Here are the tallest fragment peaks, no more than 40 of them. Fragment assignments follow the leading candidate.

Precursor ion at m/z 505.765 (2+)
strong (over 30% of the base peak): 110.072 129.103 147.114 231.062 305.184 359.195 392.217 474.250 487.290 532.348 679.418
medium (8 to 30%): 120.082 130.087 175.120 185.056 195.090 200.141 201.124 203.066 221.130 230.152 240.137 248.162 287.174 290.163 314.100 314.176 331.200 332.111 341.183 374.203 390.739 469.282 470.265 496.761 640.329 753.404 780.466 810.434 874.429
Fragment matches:
y1+ +K	147.11
y5+	532.35
y6+ +F	679.42
y7+ +T	780.47
y7++	390.74
b2+ +DD	231.06
b3+ +T	332.11
y1-H2O+	129.10
y1-NH3+	130.09
b3-H2O+	314.10
a2+	203.07
precursor-H2O++	496.76
imm F	120.08
Plausible peptides:
- DDTFSVAKK (99%)
Modified residues: none | Elemental formula: C44H71N11O16 | Explained intensity: 33% | Bond coverage: 4 of 8 | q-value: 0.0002 | From protein: AAA domain-containing protein (C3Y92_09495, A0A4P6HJQ3) | Residues: 308-316 | Precursor neutral mass: 1009.515 Da | Residues the ladder does not order: S5-K8

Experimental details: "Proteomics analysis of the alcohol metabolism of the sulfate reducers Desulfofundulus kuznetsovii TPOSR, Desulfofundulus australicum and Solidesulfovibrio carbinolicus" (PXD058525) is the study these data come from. Experimental condition: material: cells; genotype: wild type; treatment: electron donor: ethanol; dose: 20 mM; medium: sulfate basal medium with cobalt and vitamin B12; time: mid-exponential phase. Digest: trypsin. Spectra were acquired by HCD fragmentation; the instrument was Orbitrap Exploris 480.